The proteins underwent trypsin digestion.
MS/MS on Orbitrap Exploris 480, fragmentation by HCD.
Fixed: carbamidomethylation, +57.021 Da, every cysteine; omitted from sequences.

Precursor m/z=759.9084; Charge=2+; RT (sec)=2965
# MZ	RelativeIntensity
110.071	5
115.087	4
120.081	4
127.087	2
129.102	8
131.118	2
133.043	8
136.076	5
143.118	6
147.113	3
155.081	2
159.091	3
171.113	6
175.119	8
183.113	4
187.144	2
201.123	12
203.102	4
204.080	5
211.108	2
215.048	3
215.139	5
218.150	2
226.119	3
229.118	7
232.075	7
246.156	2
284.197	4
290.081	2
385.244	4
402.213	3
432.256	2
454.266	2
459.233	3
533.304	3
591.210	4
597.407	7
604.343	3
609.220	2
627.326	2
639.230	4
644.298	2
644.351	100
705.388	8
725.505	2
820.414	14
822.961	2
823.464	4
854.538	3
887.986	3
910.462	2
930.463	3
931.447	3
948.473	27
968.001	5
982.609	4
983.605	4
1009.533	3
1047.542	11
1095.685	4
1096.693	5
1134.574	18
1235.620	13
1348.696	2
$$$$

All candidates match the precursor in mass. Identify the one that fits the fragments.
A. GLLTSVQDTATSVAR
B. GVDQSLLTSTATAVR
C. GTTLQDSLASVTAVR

A
Count the b and y ions that match: 15 for A, 2 for B and 1 for C.

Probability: 0.99
Assignments: a2 (143.118); b2 (171.113); y1 (175.119); y2 (246.156); b3 (284.197); b4 (385.244); y4 (432.256); b5-H2O (454.266); y5 (533.304); y6 (604.343); y7 (705.388); y8 (820.414); y9-H2O (930.463); y9-NH3 (931.447); y9 (948.473); y10 (1047.542); y11 (1134.574); y12 (1235.620); y13 (1348.696)